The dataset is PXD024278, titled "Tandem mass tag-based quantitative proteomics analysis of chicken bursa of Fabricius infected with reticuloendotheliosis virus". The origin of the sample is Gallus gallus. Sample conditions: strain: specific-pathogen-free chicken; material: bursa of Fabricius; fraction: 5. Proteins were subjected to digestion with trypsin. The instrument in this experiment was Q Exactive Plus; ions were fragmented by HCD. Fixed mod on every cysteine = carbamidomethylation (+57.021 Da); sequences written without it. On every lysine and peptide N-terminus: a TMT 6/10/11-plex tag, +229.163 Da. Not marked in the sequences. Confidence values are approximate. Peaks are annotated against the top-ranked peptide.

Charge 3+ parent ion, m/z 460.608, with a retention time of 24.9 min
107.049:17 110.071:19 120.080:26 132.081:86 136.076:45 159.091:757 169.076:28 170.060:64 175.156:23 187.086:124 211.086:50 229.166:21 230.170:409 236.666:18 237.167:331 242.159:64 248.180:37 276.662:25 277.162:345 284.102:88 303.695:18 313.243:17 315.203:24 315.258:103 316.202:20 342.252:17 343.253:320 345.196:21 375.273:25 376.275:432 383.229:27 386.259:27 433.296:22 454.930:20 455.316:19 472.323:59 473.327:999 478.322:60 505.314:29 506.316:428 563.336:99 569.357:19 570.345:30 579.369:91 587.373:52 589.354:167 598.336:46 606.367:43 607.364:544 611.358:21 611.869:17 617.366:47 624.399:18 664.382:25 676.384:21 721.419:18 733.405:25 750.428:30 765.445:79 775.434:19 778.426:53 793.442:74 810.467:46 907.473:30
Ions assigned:
136.076: Y immonium
159.091: W immonium
230.170: cleaved tag
237.167: y2(2+)
315.258: a1
343.253: b1
376.275: y1
454.930: precursor-17(3+)
455.316: y2-18
473.327: y2
478.322: a2
506.316: b2
569.357: y3-18
570.345: y3-17
579.369: a3
587.373: y3
589.354: b3-18
607.364: b3
765.445: a4
775.434: b4-18
793.442: b4
Interpretation: LYTWNPK
Estimated confidence: almost certain
PTMs: only the fixed ones | Calculated mass: 1378.8015 Da | Intensity explained: 73% | Cleavages seen: 6 of 6 | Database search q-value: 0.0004 | Species: Gallus gallus | Observed mass: 1378.802 Da | Order not fixed by the main ion series: none